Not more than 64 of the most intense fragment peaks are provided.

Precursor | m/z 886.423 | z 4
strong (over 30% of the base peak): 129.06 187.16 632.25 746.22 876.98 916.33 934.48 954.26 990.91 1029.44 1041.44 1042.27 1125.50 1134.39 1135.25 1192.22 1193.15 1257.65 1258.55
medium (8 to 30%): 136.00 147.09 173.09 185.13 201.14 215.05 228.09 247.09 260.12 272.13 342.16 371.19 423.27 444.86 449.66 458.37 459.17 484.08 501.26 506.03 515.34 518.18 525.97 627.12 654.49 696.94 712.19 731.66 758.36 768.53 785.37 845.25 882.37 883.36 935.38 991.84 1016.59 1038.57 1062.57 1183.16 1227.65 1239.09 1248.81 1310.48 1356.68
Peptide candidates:
1. MQKEQLSALMDGETLDSELLNELAHNPEMQK - confident
Mods: none; Molecular formula: C148H244N40O54S3; Share of listed intensity explained: 50%; Bonds covered: 17 of 30; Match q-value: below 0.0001; Measured neutral mass: 3541.663 Da
Assigned peaks:
1192.22 y21^2
934.48 y16^2
1041.44 y18^2
876.98 y15^2
990.91 y17^2
1257.65 y22^2
632.25 y5
1029.44 b9
1134.39 y20^2
916.33 b8
129.06 y1-H2O
746.22 y6
954.26 y8
1183.16 y21-H2O^2
845.25 b7
1310.48 y11
883.36 y7
423.27 b7^2
260.12 b2
515.34 b9^2
758.36 b6
147.09 y1
627.12 b5-H2O
518.18 y4-NH3

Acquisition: Proteins were cut into peptides with trypsin. Recorded with HCD fragmentation (instrument: Orbitrap Fusion). Fragments were measured at unit resolution, so match them within 0.5 m/z.